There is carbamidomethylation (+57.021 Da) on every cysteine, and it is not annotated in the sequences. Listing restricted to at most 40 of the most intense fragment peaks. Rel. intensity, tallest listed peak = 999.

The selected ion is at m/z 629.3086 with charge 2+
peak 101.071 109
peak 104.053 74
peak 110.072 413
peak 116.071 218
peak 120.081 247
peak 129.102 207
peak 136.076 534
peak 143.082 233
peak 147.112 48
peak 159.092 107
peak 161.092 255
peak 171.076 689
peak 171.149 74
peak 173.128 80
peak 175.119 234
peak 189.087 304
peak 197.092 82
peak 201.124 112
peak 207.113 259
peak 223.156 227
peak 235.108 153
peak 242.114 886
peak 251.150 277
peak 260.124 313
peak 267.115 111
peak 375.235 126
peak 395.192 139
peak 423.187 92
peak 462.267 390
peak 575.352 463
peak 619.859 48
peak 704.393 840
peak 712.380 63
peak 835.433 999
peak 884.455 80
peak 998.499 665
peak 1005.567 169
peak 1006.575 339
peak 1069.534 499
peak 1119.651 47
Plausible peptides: {"STAYMELSSLR": "very strong, 99%"}
Modifications: none | Chemical formula: C53H88N14O19S | Calculated mass: 1256.6071 Da | Mass error: -3.5 ppm | Neutral mass: 1256.603 Da | Residues whose order the peaks leave open: S1-T2, S9-L10
Interpreted peaks:
- 175.119: y1
- 375.235: y3
- 462.267: y4
- 575.352: y5
- 704.393: y6
- 835.433: y7
- 998.499: y8
- 1069.534: y9
- 189.087: b2
- 260.124: b3
- 423.187: b4
- 171.076: b2-H2O
- 242.114: b3-H2O
- 161.092: a2
- 395.192: a4
- 173.128: int. LS-CO
- 201.124: int. LS
- 207.113: int. AY-CO
- 235.108: int. AY
- 104.053: imm M
- 136.076: imm Y

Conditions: The sample under study is from Homo sapiens. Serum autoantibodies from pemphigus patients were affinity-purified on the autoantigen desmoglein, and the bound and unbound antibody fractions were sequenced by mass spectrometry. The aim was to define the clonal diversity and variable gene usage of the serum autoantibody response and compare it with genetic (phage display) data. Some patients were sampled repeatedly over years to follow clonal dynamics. Recorded for this sample: material: serum antibodies; extract: desmoglein affinity-purified (bound) fraction; method: LC-MS/MS, Q Exactive Plus. The fragments were produced by HCD.